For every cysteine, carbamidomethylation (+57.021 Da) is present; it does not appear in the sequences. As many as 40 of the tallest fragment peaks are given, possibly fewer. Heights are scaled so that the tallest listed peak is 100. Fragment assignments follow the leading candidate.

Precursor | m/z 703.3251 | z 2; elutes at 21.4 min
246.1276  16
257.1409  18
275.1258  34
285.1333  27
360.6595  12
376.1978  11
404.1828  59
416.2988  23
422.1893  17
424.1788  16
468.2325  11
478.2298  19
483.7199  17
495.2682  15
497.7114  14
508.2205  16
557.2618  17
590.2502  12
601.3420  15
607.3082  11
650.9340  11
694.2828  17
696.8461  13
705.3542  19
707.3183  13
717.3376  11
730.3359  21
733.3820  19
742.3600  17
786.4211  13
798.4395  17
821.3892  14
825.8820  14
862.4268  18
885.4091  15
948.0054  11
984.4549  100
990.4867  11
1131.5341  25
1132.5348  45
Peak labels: 984.45 is y(8); 404.18 is b(3)-H2O; 275.13 is b(2); 1131.53 is y(9); 422.19 is b(3); 483.72 is y(8)-H2O^2+; 557.26 is y(9)-H2O^2+; 508.22 is y(4); 376.20 is b(6)-H2O^2+
Proposed sequence: HHFPHIESMDR, probability 0.90
Chemical formula: C61H88N20O17S; Monoisotopic mass: 1404.6357 Da; Precursor mass error: -0.0 ppm; Cleavages seen: 3 of 10; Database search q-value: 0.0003; Observed mass: 1404.636 Da; Stretches of unproven order: P4-E7, S8-R11

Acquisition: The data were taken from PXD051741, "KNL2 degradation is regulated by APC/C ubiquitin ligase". The sample analysed here came from Arabidopsis thaliana. Digestion protease: trypsin. Spectrometer: maXis.